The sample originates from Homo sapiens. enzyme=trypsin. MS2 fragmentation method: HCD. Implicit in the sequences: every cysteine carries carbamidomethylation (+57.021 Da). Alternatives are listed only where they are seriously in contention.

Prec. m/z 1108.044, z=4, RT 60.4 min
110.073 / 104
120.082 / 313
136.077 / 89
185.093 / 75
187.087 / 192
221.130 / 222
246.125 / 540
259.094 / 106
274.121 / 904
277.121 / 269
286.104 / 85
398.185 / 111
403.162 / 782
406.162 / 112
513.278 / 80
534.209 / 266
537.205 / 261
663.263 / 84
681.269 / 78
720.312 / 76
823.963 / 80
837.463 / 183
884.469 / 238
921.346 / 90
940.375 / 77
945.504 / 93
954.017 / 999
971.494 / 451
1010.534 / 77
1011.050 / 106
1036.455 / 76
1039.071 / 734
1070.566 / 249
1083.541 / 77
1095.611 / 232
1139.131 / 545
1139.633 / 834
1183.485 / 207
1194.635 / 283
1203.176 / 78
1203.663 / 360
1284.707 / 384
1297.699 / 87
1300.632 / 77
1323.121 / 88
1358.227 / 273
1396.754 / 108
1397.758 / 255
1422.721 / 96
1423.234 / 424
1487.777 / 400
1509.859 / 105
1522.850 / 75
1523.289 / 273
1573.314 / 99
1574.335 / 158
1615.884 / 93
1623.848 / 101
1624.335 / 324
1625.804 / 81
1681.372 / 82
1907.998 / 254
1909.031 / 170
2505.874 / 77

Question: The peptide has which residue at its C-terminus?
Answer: K = lysine.

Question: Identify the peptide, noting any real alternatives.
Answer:
#1 SWEMFEEMITTAEEFYQSLGIPYHIVNIVSGSLNHAASK (very high)

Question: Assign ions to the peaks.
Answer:
  110.073 immonium H
  120.082 immonium F
  136.077 immonium Y
  246.125 a2
  259.094 int EE
  274.121 b2
  277.121 int FE
  398.185 int PYH
  403.162 b3
  406.162 int FEE
  513.278 y5
  534.209 b4
  537.205 int EMFE
  663.263 b5-H2O
  681.269 b5
  823.963 y16++
  884.469 y9
  921.346 b7-H2O
  945.504 y18-NH3++
  954.017 y18++
  971.494 y10
  1010.534 y19++
  1039.071 y20++
  1070.566 y11
  1095.611 y21++
  1139.131 y22++
  1139.633 y22++ isotope
  1183.485 b9
  1194.635 y23-NH3++
  1203.176 y23++
  1284.707 y24++
  1297.699 y13
  1358.227 y25++
  1396.754 y14
  1422.721 y26++
  1509.859 y15
  1573.314 y29++
  1623.848 y30++

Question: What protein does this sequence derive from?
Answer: Serine--tRNA ligase, cytoplasmic (SARS1, P49591), residues 337 to 375.